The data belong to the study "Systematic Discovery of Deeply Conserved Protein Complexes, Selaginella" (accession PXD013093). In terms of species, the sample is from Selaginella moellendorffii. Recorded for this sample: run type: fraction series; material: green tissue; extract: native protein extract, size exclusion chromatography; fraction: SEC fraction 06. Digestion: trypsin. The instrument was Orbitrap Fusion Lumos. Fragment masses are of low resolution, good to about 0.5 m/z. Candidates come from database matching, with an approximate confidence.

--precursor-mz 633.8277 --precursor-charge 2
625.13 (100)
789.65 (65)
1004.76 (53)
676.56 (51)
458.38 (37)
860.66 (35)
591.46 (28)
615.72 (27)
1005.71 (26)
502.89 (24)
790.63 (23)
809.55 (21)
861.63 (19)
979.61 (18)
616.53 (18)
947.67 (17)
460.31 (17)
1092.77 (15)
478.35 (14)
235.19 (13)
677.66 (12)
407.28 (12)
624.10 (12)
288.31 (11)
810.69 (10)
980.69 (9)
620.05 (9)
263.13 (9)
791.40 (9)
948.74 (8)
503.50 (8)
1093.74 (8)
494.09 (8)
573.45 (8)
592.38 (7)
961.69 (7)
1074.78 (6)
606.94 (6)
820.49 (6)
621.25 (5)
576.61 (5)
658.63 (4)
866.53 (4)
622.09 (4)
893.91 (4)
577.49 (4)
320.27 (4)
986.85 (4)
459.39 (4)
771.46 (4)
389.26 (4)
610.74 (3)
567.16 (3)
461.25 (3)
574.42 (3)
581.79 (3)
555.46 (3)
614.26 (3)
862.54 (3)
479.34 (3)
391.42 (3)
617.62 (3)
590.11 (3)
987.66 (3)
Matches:
  DFGSALW[+31.9898]GIIR (highly likely)
PTMs: dioxidation on W7 | Elemental formula: C58H87N15O17 | Precursor mass error: +0.3 ppm | Cleavages seen: 10 of 10 | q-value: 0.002 | Observed mass: 1265.641 Da | Order not fixed by the main ion series: none
Matched peaks: 235.19 (a2); 263.13 (b2); 288.31 (y2); 320.27 (b3); 389.26 (b4-H2O); 407.28 (b4); 458.38 (y4); 459.39 (y4 M+1); 460.31 (b5-H2O); 461.25 (b5-H2O M+1); 478.35 (b5); 479.34 (b5 M+1); 502.89 (y9^2+); 573.45 (b6-H2O); 574.42 (b6-H2O M+1); 576.61 (y10^2+); 591.46 (b6); 592.38 (b6 M+1); 625.13 (parent-H2O^2+); 676.56 (y5); 677.66 (y5 M+1); 789.65 (y6); 790.63 (y6 M+1); 809.55 (b7); 810.69 (b7 M+1); 860.66 (y7); 861.63 (y7 M+1); 866.53 (b8); 947.67 (y8); 948.74 (y8 M+1); 961.69 (b9-H2O); 979.61 (b9); 980.69 (b9 M+1); 1004.76 (y9); 1005.71 (y9 M+1); 1074.78 (b10-H2O); 1092.77 (b10); 1093.74 (b10 M+1)